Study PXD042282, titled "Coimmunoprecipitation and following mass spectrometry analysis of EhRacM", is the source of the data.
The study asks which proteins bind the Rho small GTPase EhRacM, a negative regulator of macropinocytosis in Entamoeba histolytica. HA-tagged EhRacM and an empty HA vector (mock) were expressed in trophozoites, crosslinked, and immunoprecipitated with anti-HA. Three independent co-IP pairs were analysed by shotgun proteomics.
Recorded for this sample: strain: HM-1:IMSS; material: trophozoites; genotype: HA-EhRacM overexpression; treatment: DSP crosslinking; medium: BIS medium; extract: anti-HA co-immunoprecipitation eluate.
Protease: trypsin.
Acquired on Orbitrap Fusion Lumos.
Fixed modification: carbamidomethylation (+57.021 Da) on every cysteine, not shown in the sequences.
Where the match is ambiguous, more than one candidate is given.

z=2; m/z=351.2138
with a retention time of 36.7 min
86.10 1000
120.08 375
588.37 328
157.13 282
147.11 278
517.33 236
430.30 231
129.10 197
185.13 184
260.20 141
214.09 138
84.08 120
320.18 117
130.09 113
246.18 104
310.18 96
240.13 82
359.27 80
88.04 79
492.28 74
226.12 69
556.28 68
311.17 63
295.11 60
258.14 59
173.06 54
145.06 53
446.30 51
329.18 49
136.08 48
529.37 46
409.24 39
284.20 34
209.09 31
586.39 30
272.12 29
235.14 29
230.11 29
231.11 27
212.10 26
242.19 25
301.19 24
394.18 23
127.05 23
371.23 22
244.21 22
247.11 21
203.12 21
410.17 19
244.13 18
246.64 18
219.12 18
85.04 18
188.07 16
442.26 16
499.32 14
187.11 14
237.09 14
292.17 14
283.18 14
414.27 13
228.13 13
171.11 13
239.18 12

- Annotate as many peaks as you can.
  - y1, 147.11
- y2, 246.18
- y3, 359.27
- y4, 430.30
- y5, 529.37
- y6, 586.39
- b2, 173.06
- b3, 272.12
- y1-H2O, 129.10
- y1-NH3, 130.09
- a1, 88.04
- a2, 145.06
- a3, 244.13
- int. GVA, 228.13
- int. VAL, 284.20
- imm K-NH3, 84.08
- imm L/I, 86.10

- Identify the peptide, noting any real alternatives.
  DGVALVK
Match probability: 99%
Close rivals: none found
Likely co-fragmented peptide: LAASVLK (2+, m/z 351.23): b2 185.13, y2 260.20, b5 442.26, y4 446.30, y5 517.33, y6 588.37